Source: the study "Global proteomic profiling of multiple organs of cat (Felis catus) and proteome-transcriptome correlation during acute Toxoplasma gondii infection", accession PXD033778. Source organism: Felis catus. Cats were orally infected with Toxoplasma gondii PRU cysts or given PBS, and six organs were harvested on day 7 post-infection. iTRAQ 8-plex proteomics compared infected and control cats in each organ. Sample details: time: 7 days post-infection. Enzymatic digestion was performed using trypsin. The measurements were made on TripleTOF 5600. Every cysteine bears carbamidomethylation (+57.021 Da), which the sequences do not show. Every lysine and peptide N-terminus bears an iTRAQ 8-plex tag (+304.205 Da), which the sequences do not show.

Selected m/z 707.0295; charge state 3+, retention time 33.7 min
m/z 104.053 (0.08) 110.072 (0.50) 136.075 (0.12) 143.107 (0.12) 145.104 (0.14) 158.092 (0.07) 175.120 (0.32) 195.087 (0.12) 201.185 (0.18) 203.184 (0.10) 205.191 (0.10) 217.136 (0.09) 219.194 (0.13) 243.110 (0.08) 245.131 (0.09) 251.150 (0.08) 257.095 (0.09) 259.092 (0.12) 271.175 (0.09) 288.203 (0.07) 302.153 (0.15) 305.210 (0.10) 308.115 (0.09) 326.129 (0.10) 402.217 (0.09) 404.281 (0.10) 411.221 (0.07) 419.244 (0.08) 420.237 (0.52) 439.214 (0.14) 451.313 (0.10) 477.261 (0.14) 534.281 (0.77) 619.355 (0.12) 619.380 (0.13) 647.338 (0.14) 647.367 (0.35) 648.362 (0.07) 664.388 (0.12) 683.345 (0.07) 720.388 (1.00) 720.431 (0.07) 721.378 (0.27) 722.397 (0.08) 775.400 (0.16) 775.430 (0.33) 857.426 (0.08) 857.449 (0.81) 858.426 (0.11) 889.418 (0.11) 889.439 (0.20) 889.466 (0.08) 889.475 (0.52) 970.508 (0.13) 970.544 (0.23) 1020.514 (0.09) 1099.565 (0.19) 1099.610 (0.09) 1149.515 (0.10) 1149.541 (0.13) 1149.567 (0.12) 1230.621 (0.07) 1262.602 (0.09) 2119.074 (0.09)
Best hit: DGGLQNMELHGMIMLR (prob. 99%)
PTMs: only the fixed ones; Formula: C82[13C]7H151N26[15N]O26S3; Calculated monoisotopic mass: 2118.0691 Da; Bond coverage: 13 of 15; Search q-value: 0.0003; Taxon: Felis catus; Residues the ladder does not order: G11-I13
Matched peaks:
- 175.120: y1
- 288.203: y2
- 419.244: y3
- 720.388: y6
- 857.449: y7
- 970.544: y8
- 1099.565: y9
- 1230.621: y10
- 420.237: b1
- 477.261: b2
- 534.281: b3
- 647.367: b4
- 775.430: b5
- 889.466: b6
- 1020.514: b7
- 1149.541: b8
- 158.092: y1-NH3
- 271.175: y2-NH3
- 402.217: y3-NH3
- 2119.074: precursor
- 195.087: int(HG)
- 217.136: int(MI-CO)
- 243.110: int(QN)
- 245.131: int(MI)
- 251.150: int(LH)
- 302.153: int(GMI)
- 326.129: int(HGM)
- 439.214: int(LHGM)
- 104.053: imm M
- 110.072: imm H
- 305.210: cleaved tag